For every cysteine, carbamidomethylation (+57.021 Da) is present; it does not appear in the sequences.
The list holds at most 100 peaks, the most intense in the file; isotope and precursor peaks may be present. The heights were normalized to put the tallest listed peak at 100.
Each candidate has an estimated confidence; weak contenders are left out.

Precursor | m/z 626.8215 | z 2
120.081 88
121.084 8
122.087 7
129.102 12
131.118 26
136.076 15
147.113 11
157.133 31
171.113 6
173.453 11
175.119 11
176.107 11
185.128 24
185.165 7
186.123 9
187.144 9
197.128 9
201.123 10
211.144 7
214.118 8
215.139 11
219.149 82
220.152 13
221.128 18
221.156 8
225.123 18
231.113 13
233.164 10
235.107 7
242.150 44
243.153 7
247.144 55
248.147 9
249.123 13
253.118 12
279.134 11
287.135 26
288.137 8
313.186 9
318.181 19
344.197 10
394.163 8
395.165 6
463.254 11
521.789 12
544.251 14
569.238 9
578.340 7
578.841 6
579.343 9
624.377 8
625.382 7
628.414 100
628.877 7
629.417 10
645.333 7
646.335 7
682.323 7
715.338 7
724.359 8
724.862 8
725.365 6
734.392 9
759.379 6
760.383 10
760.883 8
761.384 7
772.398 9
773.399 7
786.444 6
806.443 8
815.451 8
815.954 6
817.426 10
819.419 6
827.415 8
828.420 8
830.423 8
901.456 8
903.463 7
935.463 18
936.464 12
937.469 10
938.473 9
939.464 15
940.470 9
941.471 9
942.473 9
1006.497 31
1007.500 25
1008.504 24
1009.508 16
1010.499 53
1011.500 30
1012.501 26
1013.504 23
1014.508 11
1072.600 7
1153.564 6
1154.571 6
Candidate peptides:
#1 VFAYATHPIFS (firm, 99%)
PTMs: none | Chemical formula: C62H85N13O15 | Error: -0.3 ppm | Matched intensity: 33% | Cleavages seen: 6 of 10 | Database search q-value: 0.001 | Protein: Ribose-phosphate pyrophosphokinase (prs, P0A719) | Species: Escherichia coli | Precursor neutral mass: 1251.628 Da | Order taken from the database: A5-H7, P8-I9, F10-S11
Identified fragments: 120.08: F immonium, 121.08: F immonium M+1, 136.08: Y immonium, 219.15: a_2, 220.15: a_2 M+1, 235.11: y_2-H2O, 247.14: b_2, 248.15: b_2 M+1, 253.12: y_2, 318.18: b_3, 463.25: y_4, 772.40: y_7, 773.40: y_7 M+1, 935.46: y_8, 936.46: y_8 M+1, 937.47: y_8 M+2, 938.47: y_8 M+3, 1006.50: y_9, 1007.50: y_9 M+1, 1008.50: y_9 M+2, 1009.51: y_9 M+3, 1153.56: y_10, 1154.57: y_10 M+1

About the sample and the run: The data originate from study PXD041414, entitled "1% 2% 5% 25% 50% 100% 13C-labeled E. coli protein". Sample species: Escherichia coli. Escherichia coli was grown in M9 medium with glucose at several 13C atom abundances (natural abundance up to 99%) to provide partially labelled proteomes for developing and testing Aerith, a software tool that simulates and visualises isotopic envelopes of labelled peptides and metabolites. A few 50% runs were re-acquired with different precursor isolation windows. Experimental condition: material: cells; medium: M9 minimal medium with glucose; extract: TCA-acetone protein extract, FASP tryptic digest; treatment: 13C-glucose labelling; dose: 5% 13C atom abundance. For digestion, trypsin was used. Mass spectrometer: Orbitrap Fusion. Fragmentation method: HCD.